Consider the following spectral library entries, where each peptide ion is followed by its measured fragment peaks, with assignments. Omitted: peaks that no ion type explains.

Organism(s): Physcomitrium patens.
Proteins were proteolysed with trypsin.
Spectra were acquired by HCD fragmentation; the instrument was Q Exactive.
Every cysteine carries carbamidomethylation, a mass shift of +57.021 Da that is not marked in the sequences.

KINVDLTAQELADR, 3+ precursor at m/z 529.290
101.0712=435 [immonium Q];
102.0555=250 [immonium E];
175.1203=1000 [y1];
290.1444=216 [y2];
357.1819=415 [y6-H2O^2];
361.1805=589 [y3];
383.7252=423 [b7-H2O^2];
474.2638=751 [y4];
570.3252=491 [b5];
585.3032=236 [y5-H2O];
603.3121=871 [y5];
683.4051=325 [b6];
731.3651=656 [y6];
766.4402=306 [b7-H2O];
802.4022=271 [y7];
837.4814=214 [b8-H2O]
Match confidence: 0.99

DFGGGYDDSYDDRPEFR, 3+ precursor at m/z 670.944
120.0808=419 [immonium F];
136.0758=176 [immonium Y];
175.1189=102 [y1];
235.1074=1000 [a2];
263.1023=153 [b2];
322.1867=171 [y2];
352.6946=115 [y5^2];
410.2076=119 [y6^2];
548.2815=85 [y4];
592.7704=250 [y9^2];
650.2800=143 [y10^2];
704.3896=63 [y5];
707.7950=132 [y11^2];
817.8453=91 [y13^2];
846.3499=96 [y14^2];
874.8646=904 [y15^2]
Match confidence: 0.99